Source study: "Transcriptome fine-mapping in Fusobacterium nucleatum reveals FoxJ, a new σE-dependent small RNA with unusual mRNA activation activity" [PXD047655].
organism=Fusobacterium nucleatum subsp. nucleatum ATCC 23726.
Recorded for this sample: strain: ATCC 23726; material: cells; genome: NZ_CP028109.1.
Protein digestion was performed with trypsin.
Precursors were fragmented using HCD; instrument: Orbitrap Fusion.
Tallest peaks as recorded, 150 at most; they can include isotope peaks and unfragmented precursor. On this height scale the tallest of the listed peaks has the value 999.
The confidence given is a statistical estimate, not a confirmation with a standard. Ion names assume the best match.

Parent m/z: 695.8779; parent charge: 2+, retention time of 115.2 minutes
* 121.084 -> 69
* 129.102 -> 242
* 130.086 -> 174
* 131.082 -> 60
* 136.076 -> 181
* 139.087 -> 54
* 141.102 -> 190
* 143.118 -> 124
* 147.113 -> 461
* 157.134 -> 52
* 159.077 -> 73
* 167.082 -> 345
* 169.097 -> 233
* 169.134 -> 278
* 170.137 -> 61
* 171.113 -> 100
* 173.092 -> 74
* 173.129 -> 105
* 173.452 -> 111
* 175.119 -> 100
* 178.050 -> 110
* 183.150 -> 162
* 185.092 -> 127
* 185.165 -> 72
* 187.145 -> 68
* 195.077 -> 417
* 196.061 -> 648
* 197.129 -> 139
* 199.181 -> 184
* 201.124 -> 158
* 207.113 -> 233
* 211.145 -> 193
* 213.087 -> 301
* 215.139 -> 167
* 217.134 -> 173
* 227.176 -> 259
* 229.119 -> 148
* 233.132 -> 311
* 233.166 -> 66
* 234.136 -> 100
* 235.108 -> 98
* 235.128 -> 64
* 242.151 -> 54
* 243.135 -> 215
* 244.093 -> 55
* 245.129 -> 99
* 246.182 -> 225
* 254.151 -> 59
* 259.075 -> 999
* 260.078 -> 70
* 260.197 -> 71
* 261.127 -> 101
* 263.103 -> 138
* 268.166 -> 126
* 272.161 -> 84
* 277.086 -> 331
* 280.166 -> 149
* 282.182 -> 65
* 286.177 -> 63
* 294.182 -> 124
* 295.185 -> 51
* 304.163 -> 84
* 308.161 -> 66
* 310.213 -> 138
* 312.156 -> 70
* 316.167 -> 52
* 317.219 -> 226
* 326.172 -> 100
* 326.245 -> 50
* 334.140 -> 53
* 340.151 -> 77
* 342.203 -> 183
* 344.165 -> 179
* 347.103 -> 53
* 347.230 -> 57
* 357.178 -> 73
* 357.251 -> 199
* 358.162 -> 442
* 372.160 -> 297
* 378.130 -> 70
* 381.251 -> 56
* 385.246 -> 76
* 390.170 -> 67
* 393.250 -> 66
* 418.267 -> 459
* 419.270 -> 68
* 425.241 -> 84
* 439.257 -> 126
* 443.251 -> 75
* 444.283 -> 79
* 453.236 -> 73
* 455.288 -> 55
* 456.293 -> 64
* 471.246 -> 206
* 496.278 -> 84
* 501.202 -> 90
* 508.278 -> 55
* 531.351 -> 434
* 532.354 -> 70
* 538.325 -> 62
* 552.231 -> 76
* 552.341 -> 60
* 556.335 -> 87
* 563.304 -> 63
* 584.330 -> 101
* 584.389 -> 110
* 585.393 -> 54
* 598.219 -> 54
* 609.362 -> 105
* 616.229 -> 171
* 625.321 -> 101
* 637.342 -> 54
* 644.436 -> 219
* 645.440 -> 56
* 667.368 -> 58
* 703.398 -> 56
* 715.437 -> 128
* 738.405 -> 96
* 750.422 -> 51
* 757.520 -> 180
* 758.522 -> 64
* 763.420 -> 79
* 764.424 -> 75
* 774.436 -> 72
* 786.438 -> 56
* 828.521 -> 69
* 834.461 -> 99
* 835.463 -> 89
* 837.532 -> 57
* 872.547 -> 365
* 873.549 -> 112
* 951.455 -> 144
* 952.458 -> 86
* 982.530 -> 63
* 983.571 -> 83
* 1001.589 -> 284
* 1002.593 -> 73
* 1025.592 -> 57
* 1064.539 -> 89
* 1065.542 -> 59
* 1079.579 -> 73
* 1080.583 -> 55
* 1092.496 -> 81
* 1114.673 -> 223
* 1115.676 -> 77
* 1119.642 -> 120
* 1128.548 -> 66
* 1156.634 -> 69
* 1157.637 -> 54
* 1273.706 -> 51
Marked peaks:
ion	m/z
y1	147.113
y2	246.182
y3	317.219
y4	418.267
y5	531.351
y6	644.436
y7	757.520
y8	872.547
y9	1001.589
y10	1114.673
b2	277.086
b3	390.170
y1-18	129.102
y1-17	130.086
y9-18	983.571
b2-64	213.087
b2-18	259.075
b3-64	326.172
b3-18	372.160
b4-18	501.202
b5-18	616.229
int. TAV-18	254.151
int. LTA-18	268.166
int. TAV	272.161
int. LTA	286.177
int. LED-18	340.151
int. DLI	342.203
int. LED	358.162
int. LTAV	385.246
int. DLIL	455.288
int. LEDL	471.246
b2-18 isotope	260.078
y4 isotope	419.270
y5 isotope	532.354
y6 isotope	645.440
y7 isotope	758.522
y8 isotope	873.549
y9 isotope	1002.593
y10 isotope	1115.676
Putative IDs:
1. EM[Oxidation]LEDLILTAVK - 99%
Chemical formula: C61H107N13O21S
Monoisotopic mass: 1389.7425 Da
Share of listed intensity explained: 39%
Bonds covered: 10 of 11
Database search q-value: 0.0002
Protein match: Nucleoid-associated protein HMPREF0397_1747 (HMPREF0397_1747, D5REW2)
Residues: 78-89
Protein's organism: Fusobacterium nucleatum
Order not fixed by the main ion series: E1-M2